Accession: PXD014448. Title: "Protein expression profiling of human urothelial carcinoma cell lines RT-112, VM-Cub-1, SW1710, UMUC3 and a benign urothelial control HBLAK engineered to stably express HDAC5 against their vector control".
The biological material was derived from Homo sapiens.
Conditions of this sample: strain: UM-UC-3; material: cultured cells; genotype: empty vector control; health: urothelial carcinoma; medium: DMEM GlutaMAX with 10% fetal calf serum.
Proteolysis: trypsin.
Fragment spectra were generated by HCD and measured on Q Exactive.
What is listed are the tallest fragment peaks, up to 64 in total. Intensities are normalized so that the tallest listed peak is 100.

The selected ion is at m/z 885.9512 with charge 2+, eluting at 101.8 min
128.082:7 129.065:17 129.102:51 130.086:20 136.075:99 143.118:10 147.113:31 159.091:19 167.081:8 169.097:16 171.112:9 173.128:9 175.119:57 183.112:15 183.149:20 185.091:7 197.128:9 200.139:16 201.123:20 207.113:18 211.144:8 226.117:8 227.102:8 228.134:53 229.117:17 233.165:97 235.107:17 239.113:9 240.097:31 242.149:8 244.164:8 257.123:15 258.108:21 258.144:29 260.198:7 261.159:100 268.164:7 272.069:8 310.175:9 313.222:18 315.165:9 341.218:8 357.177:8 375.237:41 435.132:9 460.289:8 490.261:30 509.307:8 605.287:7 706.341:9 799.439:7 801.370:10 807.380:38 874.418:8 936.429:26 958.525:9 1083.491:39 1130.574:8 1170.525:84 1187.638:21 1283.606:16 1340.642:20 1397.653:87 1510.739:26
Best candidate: LFIGGLSFETTDDSLR
Estimated confidence: 0.99
Modifications: none | Elemental formula: C79H123N19O27 | Monoisotopic mass: 1769.8836 Da | Precursor mass error: +2.4 ppm | Backbone bonds with an ion: 13 of 15 | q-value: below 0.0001 | From protein: Heterogeneous nuclear ribonucleoprotein A3 (HNRNPA3, P51991) | Organism: Homo sapiens | Neutral mass: 1769.888 Da | Residues whose order the peaks leave open: L1-F2, S14-L15
Ions assigned:
261.16: b2
233.17: a2
1397.65: y13
1170.53: y10
175.12: y1
228.13: internal IGG
375.24: y3
1083.49: y9
807.38: y7
490.26: y4
258.14: internal GLS
936.43: y8
1510.74: y14
1340.64: y12
201.12: internal LS
207.11: internal SF-CO
235.11: internal SF
1283.61: y11
183.11: internal LS-H2O
143.12: internal IG-CO
173.13: internal LS-CO
315.17: internal GGLS
706.34: y6
171.11: internal IG
341.22: internal IGGL
605.29: y5